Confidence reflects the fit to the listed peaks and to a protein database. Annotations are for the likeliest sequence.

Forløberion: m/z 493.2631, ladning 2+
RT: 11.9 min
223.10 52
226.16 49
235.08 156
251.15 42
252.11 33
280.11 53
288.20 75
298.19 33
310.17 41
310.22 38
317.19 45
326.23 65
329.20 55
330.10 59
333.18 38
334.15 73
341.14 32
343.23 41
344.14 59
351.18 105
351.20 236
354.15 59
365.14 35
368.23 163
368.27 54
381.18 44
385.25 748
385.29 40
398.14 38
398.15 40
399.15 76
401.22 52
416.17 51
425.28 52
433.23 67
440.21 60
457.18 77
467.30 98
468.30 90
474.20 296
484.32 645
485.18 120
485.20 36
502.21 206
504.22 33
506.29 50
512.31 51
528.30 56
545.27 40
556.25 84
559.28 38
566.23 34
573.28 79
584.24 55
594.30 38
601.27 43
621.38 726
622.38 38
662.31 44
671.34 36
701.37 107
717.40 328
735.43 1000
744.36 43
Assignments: y2 288.20, b3 365.14, y3-NH3 368.23, y3 385.25, y4-NH3 467.30, a4 474.20, y4 484.32, b4-NH3 485.18, b4 502.21, b5-NH3 584.24, b5 601.27, y5 621.38, y6 735.43
Ranking:
* SYNHVPLR: high
Theoretical neutral mass: 984.5141 Da | Share of listed intensity explained: 56% | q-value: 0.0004

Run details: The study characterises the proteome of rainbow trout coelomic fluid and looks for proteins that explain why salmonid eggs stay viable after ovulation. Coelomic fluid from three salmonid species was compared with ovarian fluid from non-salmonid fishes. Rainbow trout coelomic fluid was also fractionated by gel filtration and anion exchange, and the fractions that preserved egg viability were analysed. Digestion enzyme: trypsin. Instrument | timsTOF Pro.